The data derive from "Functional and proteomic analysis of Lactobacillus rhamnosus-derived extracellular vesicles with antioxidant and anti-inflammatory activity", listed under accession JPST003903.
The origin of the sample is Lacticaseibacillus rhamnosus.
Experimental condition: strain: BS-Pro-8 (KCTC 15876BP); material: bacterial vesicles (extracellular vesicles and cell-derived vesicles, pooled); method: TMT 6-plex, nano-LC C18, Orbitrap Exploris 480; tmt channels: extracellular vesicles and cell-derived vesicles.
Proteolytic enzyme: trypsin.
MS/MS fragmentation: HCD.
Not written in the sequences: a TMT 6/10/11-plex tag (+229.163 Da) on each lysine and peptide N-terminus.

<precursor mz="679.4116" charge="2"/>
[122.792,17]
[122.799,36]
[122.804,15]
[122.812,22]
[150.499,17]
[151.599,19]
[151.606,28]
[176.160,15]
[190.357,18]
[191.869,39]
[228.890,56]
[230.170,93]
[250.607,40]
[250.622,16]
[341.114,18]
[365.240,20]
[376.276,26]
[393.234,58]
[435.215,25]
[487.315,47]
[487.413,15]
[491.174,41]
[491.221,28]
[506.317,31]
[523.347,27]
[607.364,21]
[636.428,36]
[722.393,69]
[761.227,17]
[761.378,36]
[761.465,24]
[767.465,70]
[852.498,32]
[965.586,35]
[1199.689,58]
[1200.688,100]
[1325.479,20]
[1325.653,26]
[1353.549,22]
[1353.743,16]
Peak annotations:
376.276 → y1 +K
523.347 → y2 +F
636.428 → y3 +I
852.498 → y5 +TD
965.586 → y6 +L
393.234 → b1 +Y
506.317 → b2 +L
607.364 → b3 +T
722.393 → b4 +D
365.240 → a1
230.170 → intact tag
Peptide call: YLTDIFK
Assignment confidence: 0.99
Calculated monoisotopic mass: 1356.8059 Da
Error: +2.0 ppm
Matched intensity: 33%
Bond coverage: 6 of 6
Protein match: Hypoxanthine phosphoribosyltransferase (hpt, A0A0E3CN16)
Protein positions: 109-115
Species: Lacticaseibacillus rhamnosus
Measured neutral mass: 1356.809 Da
Residues the ladder does not order: none